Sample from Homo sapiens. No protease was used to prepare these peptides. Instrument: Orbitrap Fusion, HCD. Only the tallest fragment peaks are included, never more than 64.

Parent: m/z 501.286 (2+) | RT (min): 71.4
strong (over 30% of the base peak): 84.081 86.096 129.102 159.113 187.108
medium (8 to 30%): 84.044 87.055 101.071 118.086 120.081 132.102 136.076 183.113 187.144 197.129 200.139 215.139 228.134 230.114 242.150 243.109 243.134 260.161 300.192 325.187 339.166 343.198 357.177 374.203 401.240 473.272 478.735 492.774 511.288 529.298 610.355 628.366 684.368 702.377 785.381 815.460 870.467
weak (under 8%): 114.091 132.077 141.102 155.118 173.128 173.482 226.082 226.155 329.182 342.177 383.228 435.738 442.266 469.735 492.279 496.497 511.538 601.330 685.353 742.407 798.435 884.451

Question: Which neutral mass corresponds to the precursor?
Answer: The m/z less the proton mass (1.00728), all multiplied by 2, is 1000.557 Da.

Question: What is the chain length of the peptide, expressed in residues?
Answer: The peptide is 9 residues long.

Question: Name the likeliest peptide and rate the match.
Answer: SVLTQVNQL - very high

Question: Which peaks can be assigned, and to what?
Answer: y(1)+ (132.10) | y(2)+ (260.16) | y(3)+ (374.20) | y(4)+ (473.27) | y(5)+ (601.33) | y(6)+ (702.38) | y(7)+ (815.46) | b(2)+ (187.11) | b(3)+ (300.19) | b(4)+ (401.24) | b(5)+ (529.30) | b(6)+ (628.37) | b(7)+ (742.41) | b(8)+ (870.47) | y(1)-H2O+ (114.09) | y(2)-H2O+ (242.15) | y(2)-NH3+ (243.13) | y(3)-NH3+ (357.18) | y(6)-H2O+ (684.37) | y(6)-NH3+ (685.35) | y(7)-NH3+ (798.44) | b(4)-H2O+ (383.23) | b(5)-H2O+ (511.29) | b(6)-H2O+ (610.36) | a(2)+ (159.11) | precursor-H2O++ (492.28) | precursor-NH3++ (492.77) | int. LT-CO (187.14) | int. LT-H2O (197.13) | int. QV-CO (200.14) | int. LT (215.14) | int. QV (228.13) | int. TQ (230.11) | int. NQ (243.11) | int. LTQ-H2O (325.19) | int. TQV (329.18) | int. QVN (342.18) | int. LTQ (343.20) | int. VLTQ (442.27) | Q-NH3 immonium (84.04) | L/I immonium (86.10) | N immonium (87.06) | Q immonium (101.07)

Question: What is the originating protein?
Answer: Nesprin-2 (SYNE2, Q8WXH0), residues 5260 to 5268.

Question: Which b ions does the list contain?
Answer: b2, b3, b4, b5, b6, b7 and b8.

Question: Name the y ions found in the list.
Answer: y1, y2, y3, y4, y5, y6 and y7.

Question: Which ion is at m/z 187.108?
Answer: The ion b(2)+ gives the peak at m/z 187.108; it corresponds to the first 2 residues (SV), charge 1+.